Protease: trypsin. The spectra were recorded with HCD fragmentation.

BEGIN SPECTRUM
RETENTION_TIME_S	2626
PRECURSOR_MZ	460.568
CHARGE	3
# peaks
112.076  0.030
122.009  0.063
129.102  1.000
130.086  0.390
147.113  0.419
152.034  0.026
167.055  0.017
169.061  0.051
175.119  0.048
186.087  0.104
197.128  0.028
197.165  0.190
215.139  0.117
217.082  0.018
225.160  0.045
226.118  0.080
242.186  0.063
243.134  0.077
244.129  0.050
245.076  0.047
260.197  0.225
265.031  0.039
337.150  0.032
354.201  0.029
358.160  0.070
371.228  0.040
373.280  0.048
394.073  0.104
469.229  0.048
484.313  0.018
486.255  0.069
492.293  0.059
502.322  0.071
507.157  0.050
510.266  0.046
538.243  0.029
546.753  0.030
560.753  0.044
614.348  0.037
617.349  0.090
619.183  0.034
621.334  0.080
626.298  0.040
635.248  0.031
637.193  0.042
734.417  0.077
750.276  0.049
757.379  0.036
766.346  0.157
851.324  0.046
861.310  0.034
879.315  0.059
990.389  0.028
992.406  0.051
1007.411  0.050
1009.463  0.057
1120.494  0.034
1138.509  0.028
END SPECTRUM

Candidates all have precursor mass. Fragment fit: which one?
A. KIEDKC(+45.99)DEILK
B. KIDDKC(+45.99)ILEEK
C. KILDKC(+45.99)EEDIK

A, which is KIEDKC(+45.99)DEILK.

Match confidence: 0.99
Interpreted peaks: 129.10 is y1-H2O; 147.11 is y1; 130.09 is y1-NH3; 260.20 is y2; 766.35 is y6; 215.14 is internal IE-CO; 394.07 is internal C(+45.99)DE; 617.35 is y5; 243.13 is internal IE; 502.32 is y4; 358.16 is internal IED; 486.26 is b4; 242.19 is b2; 1009.46 is y8; 244.13 is internal DK; 507.16 is internal C(+45.99)DEI; 1007.41 is b8; 469.23 is b4-NH3; 373.28 is y3; 245.08 is internal ED; 225.16 is b2-NH3; 560.75 is b9 2+; 626.30 is y10 2+; 371.23 is b3; 265.03 is internal C(+45.99)D; 614.35 is b5; 1120.49 is b9; 354.20 is b3-NH3; 1138.51 is y9; 990.39 is b8-NH3; 484.31 is y4-H2O; 217.08 is internal ED-CO